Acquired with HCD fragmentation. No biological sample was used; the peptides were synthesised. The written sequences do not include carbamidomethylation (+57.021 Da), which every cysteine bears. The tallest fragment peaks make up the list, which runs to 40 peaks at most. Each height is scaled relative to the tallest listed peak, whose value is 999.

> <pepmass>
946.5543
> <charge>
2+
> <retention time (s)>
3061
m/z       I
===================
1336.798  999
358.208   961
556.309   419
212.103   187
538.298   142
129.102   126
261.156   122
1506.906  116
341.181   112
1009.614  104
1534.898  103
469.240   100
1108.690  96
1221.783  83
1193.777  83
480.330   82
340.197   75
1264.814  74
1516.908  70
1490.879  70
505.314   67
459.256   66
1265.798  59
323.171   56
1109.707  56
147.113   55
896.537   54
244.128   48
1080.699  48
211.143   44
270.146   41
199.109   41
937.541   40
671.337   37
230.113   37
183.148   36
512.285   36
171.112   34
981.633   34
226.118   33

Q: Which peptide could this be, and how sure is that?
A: PLLRFPTALVLDPTPNK (99%)

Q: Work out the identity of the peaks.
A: 129.10 [y1-H2O], 147.11 [y1], 171.11 [internal PT-CO], 183.15 [a2], 199.11 [internal PT], 211.14 [b2], 212.10 [internal PN], 244.13 [y2-NH3], 261.16 [y2], 270.15 [internal PTA], 340.20 [y3-H2O], 341.18 [y3-NH3], 358.21 [y3], 459.26 [y4], 480.33 [b4], 505.31 [b9^2], 538.30 [y5-H2O], 556.31 [y5], 671.34 [y6], 896.54 [b8], 937.54 [parent-H2O^2], 1009.61 [b9], 1080.70 [a10], 1108.69 [b10], 1193.78 [a11], 1221.78 [b11], 1336.80 [b12], 1506.91 [a14], 1534.90 [b14]

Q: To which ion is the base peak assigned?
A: m/z: 1336.798 | Ion: b12 | Description: the first 12 residues (PLLRFPTALVLD), charge 1+

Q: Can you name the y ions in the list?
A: y1, y2, y3, y4, y5 and y6.

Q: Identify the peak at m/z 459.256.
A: Ion: y4. m/z: 459.256. Corresponds to the last 4 residues (TPNK), charge 1+.